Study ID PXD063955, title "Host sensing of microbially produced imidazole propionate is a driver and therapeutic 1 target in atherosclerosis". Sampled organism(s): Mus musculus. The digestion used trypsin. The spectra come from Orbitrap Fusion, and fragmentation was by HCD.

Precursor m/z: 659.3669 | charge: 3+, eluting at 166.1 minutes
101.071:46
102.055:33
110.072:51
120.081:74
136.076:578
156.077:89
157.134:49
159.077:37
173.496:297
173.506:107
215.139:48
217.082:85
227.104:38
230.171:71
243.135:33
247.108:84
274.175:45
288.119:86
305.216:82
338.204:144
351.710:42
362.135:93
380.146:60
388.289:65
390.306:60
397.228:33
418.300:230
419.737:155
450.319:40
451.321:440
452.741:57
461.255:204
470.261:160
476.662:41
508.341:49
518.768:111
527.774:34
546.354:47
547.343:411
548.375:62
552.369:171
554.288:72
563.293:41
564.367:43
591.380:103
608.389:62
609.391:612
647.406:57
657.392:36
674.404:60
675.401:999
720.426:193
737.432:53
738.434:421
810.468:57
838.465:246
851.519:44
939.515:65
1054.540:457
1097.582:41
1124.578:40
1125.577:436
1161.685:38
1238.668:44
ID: [TMTpro]-LEQYTN[Deamidated]AIEGTK[TMTpro]
Match probability: 0.99
Modified residues: a TMTpro tag on the N-terminus, deamidation on N6 and a TMTpro tag on K12; Calculated monoisotopic mass: 1975.0759 Da; Error: +1.5 ppm; Intensity explained: 71%; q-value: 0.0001; From protein: Caldesmon 1 (Cald1, E9QA15); Protein positions: 654-665; Protein's organism: Mus musculus; Precursor neutral mass: 1975.079 Da; Residues the ladder does not order: none
Explained peaks:
101.071:46 Imm-Q
102.055:33 Imm-E
110.072:51 n/a
120.081:74 n/a
136.076:578 Imm-Y
156.077:89 n/a
157.134:49 n/a
159.077:37 internal GT
173.496:297 n/a
173.506:107 n/a
215.139:48 internal IE-CO
217.082:85 internal TN[Deamidated]
227.104:38 n/a
230.171:71 n/a
243.135:33 internal IE
247.108:84 n/a
274.175:45 n/a
288.119:86 internal TN[Deamidated]A
305.216:82 tag ion
338.204:144 n/a
351.710:42 n/a
362.135:93 internal YTN[Deamidated]-H2O
380.146:60 internal YTN[Deamidated]
388.289:65 n/a
390.306:60 a(1)+
397.228:33 n/a
418.300:230 b(1)+
419.737:155 n/a
450.319:40 n/a
451.321:440 y(1)+
452.741:57 n/a
461.255:204 n/a
470.261:160 n/a
476.662:41 n/a
508.341:49 n/a
518.768:111 n/a
527.774:34 n/a
546.354:47 n/a
547.343:411 b(2)+
548.375:62 n/a
552.369:171 y(2)+
554.288:72 n/a
563.293:41 n/a
564.367:43 n/a
591.380:103 y(3)-H2O+
608.389:62 n/a
609.391:612 y(3)+
647.406:57 a(3)+
657.392:36 b(3)-H2O+
674.404:60 n/a
675.401:999 b(3)+
720.426:193 y(4)-H2O+
737.432:53 n/a
738.434:421 y(4)+
810.468:57 a(4)+
838.465:246 b(4)+
851.519:44 y(5)+
939.515:65 b(5)+
1054.540:457 b(6)+
1097.582:41 a(7)+
1124.578:40 n/a
1125.577:436 b(7)+
1161.685:38 n/a
1238.668:44 b(8)+